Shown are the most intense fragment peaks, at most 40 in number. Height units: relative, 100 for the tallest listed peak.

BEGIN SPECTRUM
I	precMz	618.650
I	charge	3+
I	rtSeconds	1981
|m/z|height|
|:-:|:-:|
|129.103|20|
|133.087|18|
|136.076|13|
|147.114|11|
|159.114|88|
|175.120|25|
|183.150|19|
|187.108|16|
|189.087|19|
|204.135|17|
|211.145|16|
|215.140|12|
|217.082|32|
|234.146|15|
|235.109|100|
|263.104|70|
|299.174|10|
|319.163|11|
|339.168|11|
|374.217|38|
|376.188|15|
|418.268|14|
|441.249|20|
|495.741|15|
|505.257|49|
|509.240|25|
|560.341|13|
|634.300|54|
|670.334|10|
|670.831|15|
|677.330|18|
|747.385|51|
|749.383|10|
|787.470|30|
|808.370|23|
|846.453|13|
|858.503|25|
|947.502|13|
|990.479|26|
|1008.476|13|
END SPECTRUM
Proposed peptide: (ac)-LDTHPAMVTVLEMGAAR, 75%
Observed mass: 1852.928 Da
Fragment ions:
175.120 → y1
339.168 → b6(2+)
374.217 → y4
495.741 → b9-H2O(2+)
505.257 → y5
509.240 → b4
634.300 → y6
677.330 → b6
747.385 → y7
808.370 → b7
846.453 → y8
947.502 → y9
990.479 → b9-H2O

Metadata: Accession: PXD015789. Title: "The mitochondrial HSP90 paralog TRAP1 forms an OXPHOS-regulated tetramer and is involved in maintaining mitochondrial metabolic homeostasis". organism=Homo sapiens. Experimental condition: strain: HEK293T; material: mitochondrial lysate pull-down; treatment: bait: TRAP1 wild type. Digested with trypsin. MS instrument: Q Exactive | fragmentation: HCD.